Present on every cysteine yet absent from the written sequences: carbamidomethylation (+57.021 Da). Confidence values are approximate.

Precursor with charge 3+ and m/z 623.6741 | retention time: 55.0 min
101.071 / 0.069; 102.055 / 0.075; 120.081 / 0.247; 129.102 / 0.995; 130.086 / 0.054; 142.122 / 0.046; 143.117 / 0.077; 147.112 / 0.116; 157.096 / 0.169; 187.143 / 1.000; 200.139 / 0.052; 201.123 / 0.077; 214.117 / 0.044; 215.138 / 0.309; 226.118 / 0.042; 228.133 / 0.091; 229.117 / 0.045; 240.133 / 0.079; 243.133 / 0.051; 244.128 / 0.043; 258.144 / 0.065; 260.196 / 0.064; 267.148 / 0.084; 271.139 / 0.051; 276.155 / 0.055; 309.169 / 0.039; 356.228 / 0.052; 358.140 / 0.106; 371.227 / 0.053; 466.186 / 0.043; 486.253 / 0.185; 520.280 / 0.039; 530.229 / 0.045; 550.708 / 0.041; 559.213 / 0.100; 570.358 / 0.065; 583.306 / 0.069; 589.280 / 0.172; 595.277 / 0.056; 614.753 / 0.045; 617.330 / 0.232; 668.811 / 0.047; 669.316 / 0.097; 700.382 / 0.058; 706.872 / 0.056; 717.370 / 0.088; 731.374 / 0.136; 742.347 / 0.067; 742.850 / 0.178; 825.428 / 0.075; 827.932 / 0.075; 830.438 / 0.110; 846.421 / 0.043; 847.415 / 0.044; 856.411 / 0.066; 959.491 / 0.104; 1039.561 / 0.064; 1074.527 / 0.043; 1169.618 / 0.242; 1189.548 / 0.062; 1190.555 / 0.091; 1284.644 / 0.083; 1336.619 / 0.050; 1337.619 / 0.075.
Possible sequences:
#1 TILEKDPLEVNPMEIK (high, 99%)
Chemical formula: C83H141N19O27S
Monoisotopic mass: 1867.9965 Da
Precursor mass error: +2.1 ppm
Explained intensity: 58%
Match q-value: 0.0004
Source protein: Uncharacterized protein LOC116301762 (LOC116301762, A0A6P8IJX0)
Peaks accounted for: 102.06: immonium E | 129.10: y1-H2O | 130.09: y1-NH3 | 147.11: y1 | 187.14: a2 | 215.14: b2 | 260.20: y2 | 309.17: y5^2+ | 358.14: PME internal | 371.23: y3-H2O | 486.25: LEKD internal | 520.28: y4 | 617.33: y5 | 700.38: b6 | 706.87: y12^2+ | 731.37: y6 | 827.93: y14^2+ | 830.44: y7 | 959.49: y8 | 1039.56: b9 | 1169.62: y10 | 1284.64: y11

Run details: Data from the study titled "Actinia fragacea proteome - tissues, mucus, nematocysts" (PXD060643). Sample species: Actinia fragacea. The sample: extract: SDT buffer protein extract, trypsin digest. Digestion protease: trypsin. Instrument for these spectra: Q Exactive HF.